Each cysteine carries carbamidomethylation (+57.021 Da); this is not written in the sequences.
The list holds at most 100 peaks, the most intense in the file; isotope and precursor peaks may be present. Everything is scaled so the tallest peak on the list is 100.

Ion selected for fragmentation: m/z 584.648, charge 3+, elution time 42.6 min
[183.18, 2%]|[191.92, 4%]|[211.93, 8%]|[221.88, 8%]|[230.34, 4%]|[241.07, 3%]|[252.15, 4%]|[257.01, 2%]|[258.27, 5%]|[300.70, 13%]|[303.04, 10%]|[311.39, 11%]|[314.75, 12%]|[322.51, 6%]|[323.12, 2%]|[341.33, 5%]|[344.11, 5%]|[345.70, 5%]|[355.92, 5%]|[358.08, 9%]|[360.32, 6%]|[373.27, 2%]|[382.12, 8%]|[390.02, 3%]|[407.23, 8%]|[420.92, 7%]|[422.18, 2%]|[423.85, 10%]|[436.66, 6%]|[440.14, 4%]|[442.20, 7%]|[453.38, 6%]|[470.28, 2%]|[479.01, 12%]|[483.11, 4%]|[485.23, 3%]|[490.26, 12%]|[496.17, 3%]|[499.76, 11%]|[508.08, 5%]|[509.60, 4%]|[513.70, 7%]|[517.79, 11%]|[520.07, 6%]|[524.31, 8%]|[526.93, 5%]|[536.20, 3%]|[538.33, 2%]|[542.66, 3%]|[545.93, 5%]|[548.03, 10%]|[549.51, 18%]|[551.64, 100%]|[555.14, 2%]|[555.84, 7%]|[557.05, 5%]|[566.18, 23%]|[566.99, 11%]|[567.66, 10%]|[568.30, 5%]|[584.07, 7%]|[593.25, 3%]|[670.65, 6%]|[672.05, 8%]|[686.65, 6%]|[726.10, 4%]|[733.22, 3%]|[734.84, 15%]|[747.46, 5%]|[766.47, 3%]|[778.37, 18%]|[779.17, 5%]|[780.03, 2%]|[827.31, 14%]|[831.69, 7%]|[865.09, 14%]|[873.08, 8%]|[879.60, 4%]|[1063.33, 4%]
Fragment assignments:
* 422.18 = y3
* 211.93 = y3(2+)
* 766.47 = y6
* 879.60 = y7
* 549.51 = y9(2+)
* 734.84 = y12(2+)
* 490.26 = y12(3+)
* 778.37 = y13(2+)
* 827.31 = y14(2+)
* 551.64 = y14(3+)
Proposed sequence: VPSEIEAFLTKDQFK
Assignment confidence: 90%
Modified residues: none
Monoisotopic mass: 1750.9142 Da
Explained intensity: 31%
Bond coverage: 7 of 14
Protein match: DNA topoisomerase 1 (topA, A0A2T5IKX9)
Protein positions: 356-370
Taxon: Trichococcus patagoniensis
Neutral mass: 1750.922 Da
Order not shown by the fragments: E4-E6, A7-F8, T10-D12, Q13-K15

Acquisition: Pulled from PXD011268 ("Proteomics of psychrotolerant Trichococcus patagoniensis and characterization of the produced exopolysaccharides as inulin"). The sample derives from Trichococcus patagoniensis. Cells lysed by French press; 40 µg protein run briefly on SDS gel, Coomassie stained, reduced and carbamidomethylated, cut into 4 slices, in-gel trypsin digestion; nanoLC–LTQ-Orbitrap XL MS/MS. Sample details: strain: DSM 18806T; material: cells; treatment: growth at 30 °C; extract: French press lysate, in-gel tryptic digest; fraction: gel slice a. Cleaved with trypsin. Method used for fragmentation: CID. Fragment tolerance: 0.5 m/z.